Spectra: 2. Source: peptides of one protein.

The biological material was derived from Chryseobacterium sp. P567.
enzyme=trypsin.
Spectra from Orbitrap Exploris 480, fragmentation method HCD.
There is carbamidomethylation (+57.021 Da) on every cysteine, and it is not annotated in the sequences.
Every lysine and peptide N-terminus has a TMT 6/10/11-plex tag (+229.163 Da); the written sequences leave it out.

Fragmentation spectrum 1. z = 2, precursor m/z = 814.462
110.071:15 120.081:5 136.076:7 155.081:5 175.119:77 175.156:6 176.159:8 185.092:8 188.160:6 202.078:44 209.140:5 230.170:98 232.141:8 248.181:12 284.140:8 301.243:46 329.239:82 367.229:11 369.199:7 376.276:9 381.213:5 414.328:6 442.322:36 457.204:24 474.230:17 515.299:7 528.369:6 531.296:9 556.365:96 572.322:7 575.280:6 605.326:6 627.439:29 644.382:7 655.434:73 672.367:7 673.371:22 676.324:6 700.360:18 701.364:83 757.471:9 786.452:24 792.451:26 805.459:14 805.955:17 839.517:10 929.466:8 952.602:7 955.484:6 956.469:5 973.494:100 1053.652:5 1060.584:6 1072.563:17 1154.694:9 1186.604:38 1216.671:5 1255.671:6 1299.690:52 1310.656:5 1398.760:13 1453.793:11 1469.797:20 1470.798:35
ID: VINVPSITTPSDR (99%)
Matched peaks: 175.119 = y1, 185.092 = int(PS), 230.170 = tag ion, 301.243 = a1, 329.239 = b1, 414.328 = a2, 442.322 = b2, 457.204 = y4-NH3, 474.230 = y4, 528.369 = a3, 556.365 = b3, 575.280 = y5, 627.439 = a4, 655.434 = b4, 676.324 = y6, 805.459 = p-H2O++, 805.955 = p-NH3++, 839.517 = b6, 952.602 = b7, 955.484 = y9-H2O, 956.469 = y9-NH3, 973.494 = y9, 1053.652 = b8, 1072.563 = y10, 1154.694 = b9, 1186.604 = y11, 1299.690 = y12

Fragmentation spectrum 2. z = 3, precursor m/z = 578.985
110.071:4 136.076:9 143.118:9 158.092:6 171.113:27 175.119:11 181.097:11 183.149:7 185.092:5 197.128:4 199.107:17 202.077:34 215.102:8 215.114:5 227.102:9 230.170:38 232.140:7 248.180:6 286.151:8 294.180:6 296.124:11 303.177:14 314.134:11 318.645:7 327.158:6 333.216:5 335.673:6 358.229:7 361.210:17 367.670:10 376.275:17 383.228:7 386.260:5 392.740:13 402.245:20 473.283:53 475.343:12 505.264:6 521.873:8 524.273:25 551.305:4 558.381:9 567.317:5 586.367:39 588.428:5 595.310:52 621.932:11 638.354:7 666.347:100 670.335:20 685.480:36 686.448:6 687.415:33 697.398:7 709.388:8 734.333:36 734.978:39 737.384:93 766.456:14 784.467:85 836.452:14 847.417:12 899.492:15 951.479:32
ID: MYAAAVDPTLAVAGR (99%)
Matched peaks: 136.076 = imm(Y), 143.118 = int(AV-CO), 158.092 = y1-NH3, 171.113 = int(AV), 175.119 = y1, 181.097 = int(PT-H2O), 199.107 = int(PT), 215.102 = int(VD), 215.114 = y2-NH3, 230.170 = tag ion, 232.140 = y2, 286.151 = y3-NH3, 296.124 = int(DPT-H2O), 303.177 = y3, 314.134 = int(DPT), 333.216 = a1, 361.210 = b1, 383.228 = int(PTLA), 392.740 = y8++, 402.245 = y4, 473.283 = y5, 524.273 = b2, 567.317 = a3, 586.367 = y6, 595.310 = b3, 638.354 = a4, 666.347 = b4, 687.415 = y7, 709.388 = a5, 737.384 = b5, 766.456 = y8-H2O, 784.467 = y8, 836.452 = b6, 899.492 = y9, 951.479 = b7

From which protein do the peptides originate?
SusC/RagA family TonB-linked outer membrane protein (EU348_04210, A0A411DJ50, Chryseobacterium indologenes).

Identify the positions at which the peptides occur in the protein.
VINVPSITTPSDR (466-478), MYAAAVDPTLAVAGR (796-810).

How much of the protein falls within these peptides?
Out of 931 residues, 28; that is 3%.